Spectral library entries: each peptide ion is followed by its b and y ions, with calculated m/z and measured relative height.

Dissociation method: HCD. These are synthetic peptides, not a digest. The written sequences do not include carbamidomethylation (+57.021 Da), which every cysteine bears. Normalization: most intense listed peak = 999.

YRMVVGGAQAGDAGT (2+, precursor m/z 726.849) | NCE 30
120.066 (140) [y1] 177.087 (200) [y2] 248.124 (60) [y3] 320.172 (130) [b2]
363.151 (30) [y4] 382.200 (30) [b7++] 417.718 (200) [b8++] 420.173 (60) [y5]
451.212 (80) [b3] 481.747 (330) [b9++] 491.210 (140) [y6] 517.266 (290) [b10++]
545.777 (70) [b11++] 550.281 (519) [b4] 603.290 (340) [b12++] 619.268 (60) [y7]
638.809 (70) [b13++] 645.317 (10) [y14++] 649.349 (999) [b5] 667.320 (60) [b14++]
690.305 (20) [y8] 706.370 (220) [b6] 763.392 (300) [b7] 804.348 (70) [y10]
834.429 (609) [b8] 903.417 (40) [y11] 962.488 (819) [b9] 1033.525 (460) [b10]
1090.546 (240) [b11] 1205.573 (709) [b12] 1276.610 (220) [b13] 1333.632 (60) [b14]

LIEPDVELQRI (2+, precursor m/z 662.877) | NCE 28
132.102 (10) [y1] 227.175 (420) [b2] 288.203 (50) [y2] 356.218 (130) [b3]
416.262 (80) [y3] 485.272 (360) [y8++] 529.346 (140) [y4] 549.793 (40) [y9++]
658.388 (210) [y5] 757.457 (130) [y6] 872.484 (90) [y7] 969.536 (999) [y8]
1098.579 (370) [y9] 1211.663 (20) [y10]

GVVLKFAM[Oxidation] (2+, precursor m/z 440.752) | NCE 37
157.097 (589) [b2] 166.053 (440) [y1] 237.090 (300) [y2] 256.166 (220) [b3]
362.707 (30) [y6++] 384.159 (519) [y3] 512.254 (919) [y4] 625.338 (999) [y5]
724.406 (509) [y6]

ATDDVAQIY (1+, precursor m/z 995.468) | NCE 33
173.092 (230) [b2] 182.081 (300) [y1] 288.119 (120) [b3] 295.165 (220) [y2]
403.146 (999) [b4] 423.224 (30) [y3] 502.214 (759) [b5] 573.251 (480) [b6]
701.310 (280) [b7] 814.394 (90) [b8]

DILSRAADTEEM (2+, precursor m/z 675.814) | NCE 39
150.058 (859) [y1] 229.118 (380) [b2] 279.101 (50) [y2] 342.202 (70) [b3]
585.336 (190) [b5] 656.373 (90) [b6] 727.410 (250) [b7] 842.437 (999) [b8]
943.484 (190) [b9] 1009.425 (170) [y9] 1072.527 (480) [b10] 1122.510 (140) [y10]
1201.570 (130) [b11]